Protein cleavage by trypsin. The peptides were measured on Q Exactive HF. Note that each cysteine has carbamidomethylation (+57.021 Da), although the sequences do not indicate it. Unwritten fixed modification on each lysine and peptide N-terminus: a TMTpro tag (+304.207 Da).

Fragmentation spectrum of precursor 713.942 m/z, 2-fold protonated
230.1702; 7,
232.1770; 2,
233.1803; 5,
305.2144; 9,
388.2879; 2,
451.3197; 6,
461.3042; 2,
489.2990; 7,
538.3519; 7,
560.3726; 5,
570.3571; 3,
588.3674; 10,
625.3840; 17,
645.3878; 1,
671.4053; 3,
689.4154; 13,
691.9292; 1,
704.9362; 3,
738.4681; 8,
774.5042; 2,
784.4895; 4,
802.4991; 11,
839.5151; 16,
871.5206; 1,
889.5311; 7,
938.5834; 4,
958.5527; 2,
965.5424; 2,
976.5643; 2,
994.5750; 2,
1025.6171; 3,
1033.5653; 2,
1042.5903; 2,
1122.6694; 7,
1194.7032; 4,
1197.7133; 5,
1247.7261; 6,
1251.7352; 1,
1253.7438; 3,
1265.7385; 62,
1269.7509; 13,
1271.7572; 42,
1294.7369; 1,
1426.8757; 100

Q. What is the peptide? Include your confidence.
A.
1. PSVTISSK (confidence 99%)

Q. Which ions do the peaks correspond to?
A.
451.3197	y1+
538.3519	y2+
625.3840	y3+
738.4681	y4+
839.5151	y5+
938.5834	y6+
1025.6171	y7+
489.2990	b2+
588.3674	b3+
689.4154	b4+
802.4991	b5+
889.5311	b6+
976.5643	b7+
570.3571	b3-H2O+
671.4053	b4-H2O+
784.4895	b5-H2O+
871.5206	b6-H2O+
958.5527	b7-H2O+
461.3042	a2+
560.3726	a3+
774.5042	a5+
704.9362	parent-H2O++
1426.8757	parent+
305.2144	whole tag

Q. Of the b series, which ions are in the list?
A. b2, b3, b4, b5, b6 and b7.

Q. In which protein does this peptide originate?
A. Neurofilament medium polypeptide (Nefm, P12839), residues 428 to 435.